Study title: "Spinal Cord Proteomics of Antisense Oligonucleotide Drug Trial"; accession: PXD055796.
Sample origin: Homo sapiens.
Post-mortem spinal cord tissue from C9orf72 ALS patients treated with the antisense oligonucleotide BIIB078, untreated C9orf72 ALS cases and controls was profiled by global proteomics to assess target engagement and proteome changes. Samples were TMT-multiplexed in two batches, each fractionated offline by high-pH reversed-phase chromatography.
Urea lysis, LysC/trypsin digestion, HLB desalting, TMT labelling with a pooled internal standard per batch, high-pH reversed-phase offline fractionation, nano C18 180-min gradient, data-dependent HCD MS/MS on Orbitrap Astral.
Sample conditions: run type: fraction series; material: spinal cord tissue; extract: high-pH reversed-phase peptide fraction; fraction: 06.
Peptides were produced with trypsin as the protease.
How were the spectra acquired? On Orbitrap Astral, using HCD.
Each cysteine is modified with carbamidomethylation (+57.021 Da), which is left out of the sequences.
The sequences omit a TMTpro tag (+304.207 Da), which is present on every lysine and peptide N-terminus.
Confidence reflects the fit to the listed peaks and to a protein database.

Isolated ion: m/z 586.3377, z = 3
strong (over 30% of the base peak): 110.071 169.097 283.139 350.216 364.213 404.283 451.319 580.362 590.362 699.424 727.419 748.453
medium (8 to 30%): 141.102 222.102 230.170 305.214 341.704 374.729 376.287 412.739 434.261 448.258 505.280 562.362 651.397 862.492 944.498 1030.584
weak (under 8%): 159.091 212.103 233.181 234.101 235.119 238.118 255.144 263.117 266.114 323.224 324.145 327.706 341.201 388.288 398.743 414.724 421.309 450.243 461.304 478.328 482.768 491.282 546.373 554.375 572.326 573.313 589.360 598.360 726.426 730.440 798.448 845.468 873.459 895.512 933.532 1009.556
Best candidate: VWHPANPAEK (0.99)
Formula: C69[13C]14H127N17[15N]4O20
Theoretical neutral mass: 1755.9917 Da
Mass error: -0.3 ppm
Intensity explained: 74%
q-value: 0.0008
Protein match: Microtubule-associated protein 1B (MAP1B, P46821)
Observed mass: 1755.991 Da
Annotation: immonium H 110.071 | internal-PA-CO 141.102 | immonium W 159.091 | internal-PA 169.097 | internal-NP 212.103 | internal-HP 235.119 | internal-PAN 283.139 | tag ion 305.214 | internal-WH 324.145 | b3(2+) 364.213 | y4(2+) 374.729 | a1 376.287 | b1 404.283 | b4(2+) 412.739 | b5(2+) 448.258 | y1 451.319 | b6(2+) 505.280 | a2 562.362 | y2 580.362 | b2 590.362 | y3 651.397 | a3 699.424 | b3 727.419 | y4-H2O 730.440 | y4 748.453 | y5-NH3 845.468 | y5 862.492 | b5 895.512 | y6 933.532 | b6 1009.556 | y7 1030.584